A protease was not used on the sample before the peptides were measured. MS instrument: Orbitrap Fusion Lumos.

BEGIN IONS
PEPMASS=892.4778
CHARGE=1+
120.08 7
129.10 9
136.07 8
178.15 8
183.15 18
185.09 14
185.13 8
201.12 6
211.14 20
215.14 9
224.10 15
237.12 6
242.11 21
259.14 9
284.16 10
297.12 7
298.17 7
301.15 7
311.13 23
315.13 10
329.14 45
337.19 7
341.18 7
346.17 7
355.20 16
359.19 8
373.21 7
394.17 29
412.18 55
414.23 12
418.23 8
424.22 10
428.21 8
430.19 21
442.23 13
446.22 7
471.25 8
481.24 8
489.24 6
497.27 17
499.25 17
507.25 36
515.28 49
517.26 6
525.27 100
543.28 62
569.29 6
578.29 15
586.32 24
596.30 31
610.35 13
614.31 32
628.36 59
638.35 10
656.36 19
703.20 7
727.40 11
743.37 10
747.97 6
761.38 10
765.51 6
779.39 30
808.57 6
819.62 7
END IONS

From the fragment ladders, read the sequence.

The 1+ precursor ion, m/z 892.4778, has neutral mass 891.471 Da.

We read the b series from the N-terminus, starting from a proton (1.007):
b2 211.14: +210.13 = possibly L/I + P (order not shown)
b3 298.17: +87.03 = S
b4 355.20: +57.03 = G
b5 442.23: +87.03 = S
b6 543.28: +101.05 = T
b7 656.36: +113.08 = L/I
b8 727.40: +71.04 = A
MH+ minus water minus the last b ion: 147.07 = F

Combined: <gap 210.13>SGSTLAF. These steps give only the mass of each gap. L stands for leucine or isoleucine, which have the same mass.

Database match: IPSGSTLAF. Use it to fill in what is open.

210.13 = IP (calculated 210.137)
Calculated mass 891.470 Da; observed 891.471 Da.

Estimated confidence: 0.99
Fragment matches: 525.27 [b6-H2O], 543.28 [b6], 628.36 [a7], 515.28 [a6], 329.14 [internal-PSGS], 779.39 [y8], 430.19 [internal-PSGST], 242.11 [internal-PSG], 211.14 [b2], 656.36 [b7], 183.15 [a2], 355.20 [b4], 224.10 [internal-PSG-H2O], 442.23 [b5], 414.23 [a5], 727.40 [b8], 638.35 [b7-H2O], 761.38 [y8-H2O], 424.22 [b5-H2O], 359.19 [internal-GSTL], 337.19 [b4-H2O], 373.21 [internal-STLA], 298.17 [b3], 120.08 [immonium F], 237.12 [y2]